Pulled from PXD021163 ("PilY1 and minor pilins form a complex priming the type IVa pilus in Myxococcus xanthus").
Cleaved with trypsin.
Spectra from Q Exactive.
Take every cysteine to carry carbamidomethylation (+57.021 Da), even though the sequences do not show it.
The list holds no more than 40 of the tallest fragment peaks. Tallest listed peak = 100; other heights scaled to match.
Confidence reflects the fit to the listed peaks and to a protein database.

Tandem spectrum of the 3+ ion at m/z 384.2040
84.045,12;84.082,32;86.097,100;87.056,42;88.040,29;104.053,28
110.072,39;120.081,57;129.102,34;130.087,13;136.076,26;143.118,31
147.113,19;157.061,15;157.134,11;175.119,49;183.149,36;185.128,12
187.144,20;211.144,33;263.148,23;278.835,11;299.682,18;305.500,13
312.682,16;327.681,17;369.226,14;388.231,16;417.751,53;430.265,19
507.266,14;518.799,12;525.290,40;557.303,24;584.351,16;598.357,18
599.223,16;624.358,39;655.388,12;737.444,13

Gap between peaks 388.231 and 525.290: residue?
The peaks are 137.059 apart, matching histidine (H) with residue mass 137.059.

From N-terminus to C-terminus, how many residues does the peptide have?
10 amino acid residues.

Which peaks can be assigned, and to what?
175.119 [y1 +R], 388.231 [y3 +NV], 525.290 [y4 +H], 263.148 [y4++], 624.358 [y5 +V], 312.682 [y5++], 737.444 [y6 +L], 369.226 [y6++], 417.751 [y7++ +P], 278.835 [y7+++], 87.056 [a1], 183.149 [PL-CO internal], 211.144 [PL internal], 86.097 [Imm-L/I], 88.040 [Imm-D], 110.072 [Imm-H]

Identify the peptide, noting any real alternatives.
NSDPLVHNVR, probability 0.99